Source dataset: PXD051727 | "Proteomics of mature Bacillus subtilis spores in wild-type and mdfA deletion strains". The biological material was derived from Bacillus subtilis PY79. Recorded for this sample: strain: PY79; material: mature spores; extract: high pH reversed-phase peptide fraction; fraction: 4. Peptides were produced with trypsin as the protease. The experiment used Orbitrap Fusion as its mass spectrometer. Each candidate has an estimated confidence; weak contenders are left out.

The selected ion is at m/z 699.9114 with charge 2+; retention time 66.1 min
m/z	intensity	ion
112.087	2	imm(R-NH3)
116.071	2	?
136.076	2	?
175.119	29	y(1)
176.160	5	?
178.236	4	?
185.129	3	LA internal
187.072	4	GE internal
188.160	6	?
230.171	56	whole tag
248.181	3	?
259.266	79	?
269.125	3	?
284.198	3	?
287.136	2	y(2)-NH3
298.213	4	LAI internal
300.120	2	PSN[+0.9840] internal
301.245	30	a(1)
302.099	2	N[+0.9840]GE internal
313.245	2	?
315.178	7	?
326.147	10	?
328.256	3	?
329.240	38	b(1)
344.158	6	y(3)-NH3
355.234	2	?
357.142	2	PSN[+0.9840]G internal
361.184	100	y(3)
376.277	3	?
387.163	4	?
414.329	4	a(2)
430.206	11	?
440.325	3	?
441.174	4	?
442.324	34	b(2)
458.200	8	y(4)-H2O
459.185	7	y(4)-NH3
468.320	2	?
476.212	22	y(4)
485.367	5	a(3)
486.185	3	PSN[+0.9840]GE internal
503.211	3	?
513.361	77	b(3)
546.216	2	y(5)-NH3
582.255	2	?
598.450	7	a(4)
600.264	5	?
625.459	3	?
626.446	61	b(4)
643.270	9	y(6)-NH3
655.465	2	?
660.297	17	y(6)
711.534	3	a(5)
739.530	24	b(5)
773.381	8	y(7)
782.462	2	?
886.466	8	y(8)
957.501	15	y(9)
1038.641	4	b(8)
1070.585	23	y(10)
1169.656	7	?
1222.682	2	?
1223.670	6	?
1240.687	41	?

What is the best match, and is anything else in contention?
[+229.1629]-VLAIIPSN[+0.9840]GER
Estimated confidence: very high, 99%

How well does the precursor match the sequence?
A theoretical m/z of 699.9113 puts the error at +0.1 ppm.